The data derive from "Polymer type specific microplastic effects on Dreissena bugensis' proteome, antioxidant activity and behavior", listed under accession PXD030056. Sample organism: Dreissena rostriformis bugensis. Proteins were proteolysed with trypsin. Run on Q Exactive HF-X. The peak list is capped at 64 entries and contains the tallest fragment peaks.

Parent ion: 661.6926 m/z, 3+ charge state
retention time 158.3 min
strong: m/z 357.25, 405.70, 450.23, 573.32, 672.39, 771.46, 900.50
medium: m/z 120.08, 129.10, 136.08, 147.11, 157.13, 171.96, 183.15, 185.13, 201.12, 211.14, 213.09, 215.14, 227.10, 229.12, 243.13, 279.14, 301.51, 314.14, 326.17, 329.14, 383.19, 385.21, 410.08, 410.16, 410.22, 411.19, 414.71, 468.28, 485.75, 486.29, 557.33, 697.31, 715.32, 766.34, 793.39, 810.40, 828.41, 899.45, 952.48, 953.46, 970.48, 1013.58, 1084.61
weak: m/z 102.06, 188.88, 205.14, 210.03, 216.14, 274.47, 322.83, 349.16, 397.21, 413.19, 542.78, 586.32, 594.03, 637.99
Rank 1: QEAVDATLAALEVVSEPLK
Match probability: 99%
Precursor mass error: -0.6 ppm
Share of listed intensity explained: 64%
Bonds covered: 12 of 18
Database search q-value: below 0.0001
From protein: RPN1 N-terminal domain-containing protein (DPMN_010339, A0A9D4S0V8)
Fragment ions: 102.06 [immonium E] | 129.10 [y1-H2O] | 147.11 [y1] | 157.13 [internal-LA-CO] | 183.15 [internal-PL-CO] | 185.13 [internal-LA] | 201.12 [internal-EV-CO] | 211.14 [internal-PL] | 215.14 [internal-TL] | 227.10 [internal-EP] | 229.12 [internal-EV] | 243.13 [internal-LE] | 314.14 [internal-SEP] | 329.14 [b3] | 357.25 [y3] | 385.21 [internal-AALE] | 411.19 [b4-NH3] | 468.28 [y4-H2O] | 486.29 [y4] | 573.32 [y5] | 672.39 [y6] | 697.31 [b7-H2O] | 715.32 [b7] | 771.46 [y7] | 810.40 [b8-H2O] | 828.41 [b8] | 899.45 [b9] | 900.50 [y8] | 952.48 [b10-H2O] | 953.46 [b10-NH3] | 970.48 [b10] | 1013.58 [y9] | 1084.61 [y10]